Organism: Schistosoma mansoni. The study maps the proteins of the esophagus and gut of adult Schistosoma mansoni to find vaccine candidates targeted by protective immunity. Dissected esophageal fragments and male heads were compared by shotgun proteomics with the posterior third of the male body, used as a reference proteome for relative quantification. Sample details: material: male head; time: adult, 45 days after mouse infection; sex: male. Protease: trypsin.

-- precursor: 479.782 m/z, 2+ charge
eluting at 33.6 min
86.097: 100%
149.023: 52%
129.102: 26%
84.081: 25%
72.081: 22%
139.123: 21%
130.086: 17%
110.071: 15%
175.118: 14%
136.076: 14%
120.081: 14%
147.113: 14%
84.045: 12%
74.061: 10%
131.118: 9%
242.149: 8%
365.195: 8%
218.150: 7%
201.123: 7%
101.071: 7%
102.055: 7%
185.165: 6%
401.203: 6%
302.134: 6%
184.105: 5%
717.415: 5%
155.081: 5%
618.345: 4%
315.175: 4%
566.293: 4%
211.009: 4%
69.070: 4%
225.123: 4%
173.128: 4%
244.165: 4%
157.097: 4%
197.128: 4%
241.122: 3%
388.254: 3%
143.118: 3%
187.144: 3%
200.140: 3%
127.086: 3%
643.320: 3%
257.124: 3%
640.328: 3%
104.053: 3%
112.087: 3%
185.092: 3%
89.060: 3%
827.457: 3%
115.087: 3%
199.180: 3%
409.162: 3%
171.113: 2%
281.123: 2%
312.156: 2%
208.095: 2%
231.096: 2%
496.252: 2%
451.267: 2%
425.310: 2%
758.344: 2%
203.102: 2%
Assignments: 72.081: imm. V; 74.061: imm. T; 84.045: imm. E-H2O; 84.081: imm. K-NH3; 86.097: imm. L/I; 101.071: imm. Q; 102.055: imm. E; 129.102: y1-H2O; 130.086: y1-NH3; 147.113: y1; 200.140: y2-H2O; 201.123: y2-NH3; 218.150: y2; 225.123: b2-NH3; 242.149: b2; 302.134: int. TEA; 388.254: y4; 401.203: int. VTEA; 618.345: y6; 717.415: y7; 827.457: y8-H2O
ID: IQVTEAVAK
Estimated confidence: 0.99
Competing matches: n/a
Chemical formula: C42H75N11O14; Calculated monoisotopic mass: 957.5495 Da; Matched intensity: 53%; Cleavages seen: 5 of 8